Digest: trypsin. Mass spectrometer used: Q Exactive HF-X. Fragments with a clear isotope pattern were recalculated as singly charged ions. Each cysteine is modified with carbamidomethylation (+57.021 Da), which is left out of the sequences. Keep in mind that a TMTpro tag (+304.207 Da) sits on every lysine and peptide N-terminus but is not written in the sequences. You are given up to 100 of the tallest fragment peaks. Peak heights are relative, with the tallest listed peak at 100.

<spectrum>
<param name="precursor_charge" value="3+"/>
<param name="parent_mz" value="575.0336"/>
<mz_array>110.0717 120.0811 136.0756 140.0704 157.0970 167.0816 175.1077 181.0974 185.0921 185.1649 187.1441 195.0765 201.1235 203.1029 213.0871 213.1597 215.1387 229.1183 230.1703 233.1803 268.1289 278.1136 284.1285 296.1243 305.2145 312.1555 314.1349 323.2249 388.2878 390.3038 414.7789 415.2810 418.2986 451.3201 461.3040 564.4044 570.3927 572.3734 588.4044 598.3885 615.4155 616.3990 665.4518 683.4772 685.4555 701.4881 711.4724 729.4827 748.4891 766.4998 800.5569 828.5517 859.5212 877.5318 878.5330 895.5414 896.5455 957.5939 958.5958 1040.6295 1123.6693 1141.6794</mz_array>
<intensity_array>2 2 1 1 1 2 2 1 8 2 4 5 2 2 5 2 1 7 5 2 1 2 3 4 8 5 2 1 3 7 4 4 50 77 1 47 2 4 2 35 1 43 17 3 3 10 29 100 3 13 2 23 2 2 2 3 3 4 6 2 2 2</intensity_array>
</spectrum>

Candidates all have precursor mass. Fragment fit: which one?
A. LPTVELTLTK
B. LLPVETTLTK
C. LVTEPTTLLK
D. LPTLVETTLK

Answer: D
The matched b and y ions number 6 for A, 5 for B, 3 for C and 10 for D.

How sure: 99%
Fragment matches:
- 175.11: internal TT-CO
- 185.09: internal TT-H2O
- 185.16: internal LV-CO
- 187.14: internal TL-CO
- 201.12: internal VE-CO
- 203.10: internal TT
- 213.16: internal LV
- 215.14: internal TL
- 229.12: internal VE
- 305.21: intact tag
- 390.30: a1
- 418.30: b1
- 451.32: y1
- 564.40: y2
- 588.40: a3
- 598.39: b3-H2O
- 616.40: b3
- 665.45: y3
- 701.49: a4
- 711.47: b4-H2O
- 729.48: b4
- 748.49: y4-H2O
- 766.50: y4
- 800.56: a5
- 828.55: b5
- 877.53: y5-H2O
- 895.54: y5
- 896.55: y5 iso1
- 957.59: b6
- 1040.63: b7-H2O
- 1141.68: b8-H2O